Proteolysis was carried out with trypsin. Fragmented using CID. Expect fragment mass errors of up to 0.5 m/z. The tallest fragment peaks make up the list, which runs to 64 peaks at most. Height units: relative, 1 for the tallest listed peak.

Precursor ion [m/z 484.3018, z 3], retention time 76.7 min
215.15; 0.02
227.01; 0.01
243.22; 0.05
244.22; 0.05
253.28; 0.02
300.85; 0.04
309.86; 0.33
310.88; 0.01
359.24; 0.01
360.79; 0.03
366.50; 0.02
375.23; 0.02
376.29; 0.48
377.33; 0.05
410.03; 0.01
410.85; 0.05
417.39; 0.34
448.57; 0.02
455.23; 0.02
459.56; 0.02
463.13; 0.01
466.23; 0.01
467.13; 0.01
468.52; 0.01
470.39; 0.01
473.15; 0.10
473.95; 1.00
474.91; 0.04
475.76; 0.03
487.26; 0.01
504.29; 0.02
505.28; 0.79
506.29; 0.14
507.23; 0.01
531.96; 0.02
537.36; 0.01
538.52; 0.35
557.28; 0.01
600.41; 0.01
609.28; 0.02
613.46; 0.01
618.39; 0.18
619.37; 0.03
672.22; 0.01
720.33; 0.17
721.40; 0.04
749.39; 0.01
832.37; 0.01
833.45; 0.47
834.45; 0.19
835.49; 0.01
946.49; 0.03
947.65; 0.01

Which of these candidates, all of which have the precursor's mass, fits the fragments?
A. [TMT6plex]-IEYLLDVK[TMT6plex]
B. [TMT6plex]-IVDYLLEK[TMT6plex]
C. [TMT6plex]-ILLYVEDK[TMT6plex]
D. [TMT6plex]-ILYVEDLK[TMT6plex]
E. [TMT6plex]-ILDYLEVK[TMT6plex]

Candidate B. Matched b and y ions by option: 2 for A, 10 for B, 2 for C, 3 for D and 3 for E.

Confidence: very strong
Annotation:
* 253.28 = y2²⁺
* 309.86 = y3²⁺
* 360.79 = b4²⁺
* 366.50 = y4²⁺
* 376.29 = y1
* 377.33 = y1 M+1
* 417.39 = b5²⁺
* 473.95 = b6²⁺
* 505.28 = y2
* 506.29 = y2 M+1
* 538.52 = b7²⁺
* 618.39 = y3
* 619.37 = y3 M+1
* 720.33 = b4
* 721.40 = b4 M+1
* 833.45 = b5
* 834.45 = b5 M+1
* 946.49 = b6
* 947.65 = b6 M+1